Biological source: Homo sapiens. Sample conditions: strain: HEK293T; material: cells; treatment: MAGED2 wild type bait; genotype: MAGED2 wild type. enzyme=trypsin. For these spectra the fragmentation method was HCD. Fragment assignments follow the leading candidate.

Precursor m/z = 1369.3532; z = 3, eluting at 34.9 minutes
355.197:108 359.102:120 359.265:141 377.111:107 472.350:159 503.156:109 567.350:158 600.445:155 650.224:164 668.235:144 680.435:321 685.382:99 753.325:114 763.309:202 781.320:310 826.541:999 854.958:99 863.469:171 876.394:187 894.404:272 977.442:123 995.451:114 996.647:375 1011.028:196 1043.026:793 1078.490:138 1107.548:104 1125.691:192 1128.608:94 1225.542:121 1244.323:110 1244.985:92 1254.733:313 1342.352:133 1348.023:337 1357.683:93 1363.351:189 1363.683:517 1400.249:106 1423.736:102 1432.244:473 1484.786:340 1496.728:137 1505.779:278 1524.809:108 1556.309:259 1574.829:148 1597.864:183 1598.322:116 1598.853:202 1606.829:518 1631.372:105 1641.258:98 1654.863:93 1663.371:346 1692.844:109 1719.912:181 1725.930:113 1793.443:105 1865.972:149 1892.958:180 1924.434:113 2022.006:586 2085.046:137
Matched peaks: {"355.197": "internal PEK", "359.102": "b3-H2O", "359.265": "y3", "377.111": "b3", "472.350": "y4", "503.156": "b5-H2O", "567.350": "internal PEKLV", "600.445": "y5", "650.224": "b6-H2O", "668.235": "b6", "680.435": "internal PEKLVI", "685.382": "y12++", "753.325": "a7", "763.309": "b7-H2O", "781.320": "b7", "826.541": "y7", "854.958": "y15-NH3++", "863.469": "y15++", "876.394": "b8-H2O", "894.404": "b8", "977.442": "b9-H2O", "995.451": "b9", "996.647": "y9", "1011.028": "y18-CH4SO++", "1043.026": "y18++", "1078.490": "b10-H2O", "1107.548": "y19++", "1125.691": "y10", "1254.733": "y11", "1348.023": "precursor-CH4SO+++", "1363.351": "precursor-H2O+++", "1363.683": "precursor-NH3+++", "1400.249": "y25-CH4SO++", "1423.736": "y25-NH3++", "1432.244": "y25++", "1484.786": "y13", "1496.728": "b13", "1505.779": "y26++", "1556.309": "y27++", "1574.829": "y28-CH4SO++", "1597.864": "y14", "1598.322": "y28-NH3++", "1606.829": "y28++", "1631.372": "y29-CH4SO++", "1654.863": "y29-NH3++", "1663.371": "y29++", "1692.844": "b15", "1719.912": "y30++", "1725.930": "y15", "1793.443": "y31++", "1892.958": "b17", "2022.006": "b18", "2085.046": "y18"}
Possible sequences: {"C(+57.02)SEGSFLLTTFPRPVTVEPM(+15.99)DQLDDEEGLPEKLVIK": "99%"}
Precursor mass error: +2.5 ppm
Matched intensity: 90%
Bonds covered: 23 of 35
Protein match: Non-POU domain-containing octamer-binding protein (NONO, Q15233)
Protein positions: 208-243
Protein's organism: Homo sapiens
Neutral mass: 4105.038 Da
Residues whose order the peaks leave open: C1-E3, G4-S5, P12-R13, P14-V15, T16-V17, P19-D21, G28-L29, P30-E31, V34-K36